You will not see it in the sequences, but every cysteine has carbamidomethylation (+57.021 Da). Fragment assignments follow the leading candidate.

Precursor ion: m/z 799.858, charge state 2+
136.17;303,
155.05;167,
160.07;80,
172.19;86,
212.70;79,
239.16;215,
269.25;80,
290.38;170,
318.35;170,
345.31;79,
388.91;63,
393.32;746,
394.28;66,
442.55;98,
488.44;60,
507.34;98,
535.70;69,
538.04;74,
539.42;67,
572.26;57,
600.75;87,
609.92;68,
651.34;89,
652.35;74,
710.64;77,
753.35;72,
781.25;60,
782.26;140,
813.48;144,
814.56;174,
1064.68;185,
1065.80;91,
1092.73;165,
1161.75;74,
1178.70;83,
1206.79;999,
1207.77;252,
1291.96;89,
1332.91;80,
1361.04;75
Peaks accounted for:
y2: 239.16
y4: 393.32
y5: 507.34
b5: 651.34
b10: 1092.73
b11: 1206.79
a10: 1064.68
a11: 1178.70
b11 iso1: 1207.77
Leading candidate: YDDTRPGSSINPGYG [90%]
Modified residues: none; Molecular formula: C68H99N19O26; Monoisotopic mass: 1597.7009 Da; Explained intensity: 48%; Neutral mass: 1597.701 Da; Order not fixed by the main ion series: Y1-R5, P6-I10, P12-G13, Y14-G15

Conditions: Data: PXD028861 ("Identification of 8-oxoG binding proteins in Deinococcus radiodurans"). The sample was obtained from Deinococcus radiodurans R1 = ATCC 13939 = DSM 20539. Conditions of this sample: strain: R1 (ATCC 13939); material: whole-cell lysate; genotype: wild type; treatment: 8-oxoG-modified RNA bait; medium: TGY; time: harvested at OD600 0.8; extract: RNA affinity pull-down eluate. Protein digestion was performed with trypsin. Acquired with HCD fragmentation. Fragment m/z values are accurate only to about 0.5.